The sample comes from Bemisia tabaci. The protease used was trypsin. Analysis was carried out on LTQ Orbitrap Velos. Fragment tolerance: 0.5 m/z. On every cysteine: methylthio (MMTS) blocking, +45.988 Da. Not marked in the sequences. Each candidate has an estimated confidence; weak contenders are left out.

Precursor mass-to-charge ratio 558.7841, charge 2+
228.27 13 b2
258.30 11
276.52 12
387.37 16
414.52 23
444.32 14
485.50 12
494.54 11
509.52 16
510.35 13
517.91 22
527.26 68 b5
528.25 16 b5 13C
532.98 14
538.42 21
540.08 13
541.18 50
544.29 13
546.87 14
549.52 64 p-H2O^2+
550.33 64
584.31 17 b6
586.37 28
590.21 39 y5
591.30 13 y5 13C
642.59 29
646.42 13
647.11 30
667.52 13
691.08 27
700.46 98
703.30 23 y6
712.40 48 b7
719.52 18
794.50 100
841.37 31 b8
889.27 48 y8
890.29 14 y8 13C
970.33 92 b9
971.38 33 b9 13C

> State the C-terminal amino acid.
Glutamine, Q.

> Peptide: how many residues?
10 residues in total.

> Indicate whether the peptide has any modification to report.
No modification to report.

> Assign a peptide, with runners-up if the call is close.
VKADLGQEEQ (fairly high)

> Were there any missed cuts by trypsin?
Yes, 1; the enzyme did not cut after K2.

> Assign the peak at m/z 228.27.
Peak at m/z 228.27, assigned b2: the first 2 residues (VK), charge 1+.

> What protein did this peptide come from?
Rab GDP dissociation inhibitor (BEMITA_LOCUS5965, A0A9P0F2G6), residues 434 to 443.

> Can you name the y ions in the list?
y5, y6 and y8.